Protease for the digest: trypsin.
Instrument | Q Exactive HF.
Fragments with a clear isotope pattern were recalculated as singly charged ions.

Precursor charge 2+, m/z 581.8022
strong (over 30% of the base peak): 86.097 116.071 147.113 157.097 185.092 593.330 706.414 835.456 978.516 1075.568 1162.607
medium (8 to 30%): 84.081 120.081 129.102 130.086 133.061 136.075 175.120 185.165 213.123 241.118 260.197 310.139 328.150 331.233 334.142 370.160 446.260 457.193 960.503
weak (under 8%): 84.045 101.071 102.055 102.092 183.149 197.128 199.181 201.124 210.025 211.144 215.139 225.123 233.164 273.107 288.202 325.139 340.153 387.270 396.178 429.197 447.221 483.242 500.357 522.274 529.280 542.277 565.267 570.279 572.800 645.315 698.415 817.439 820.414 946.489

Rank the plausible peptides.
{"SPE[Methyl]EIFDALK": 0.90}

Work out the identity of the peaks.
immonium E-H2O (84.045), immonium K-NH3 (84.081), immonium L/I (86.097), immonium E (102.055), immonium F (120.081), y1-H2O (129.102), y1-NH3 (130.086), y1 (147.113), a2 (157.097), b2 (185.092), int PE[Methyl]-CO (213.123), int PE[Methyl] (241.118), y2 (260.197), int E[Methyl]E (273.107), b3-H2O (310.139), b3 (328.150), y3 (331.233), int FDA (334.142), int PE[Methyl]E (370.160), a4 (429.197), y4 (446.260), int IFDA (447.221), b4 (457.193), int PE[Methyl]EI (483.242), y9-H2O^2 (529.280), b5 (570.279), p-H2O^2 (572.800), y5 (593.330), y6 (706.414), y7-H2O (817.439), y7 (835.456), y8-H2O (960.503), y8 (978.516), y9 (1075.568), p (1162.607)

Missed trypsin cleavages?
Zero.

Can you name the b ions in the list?
b2, b3, b4 and b5.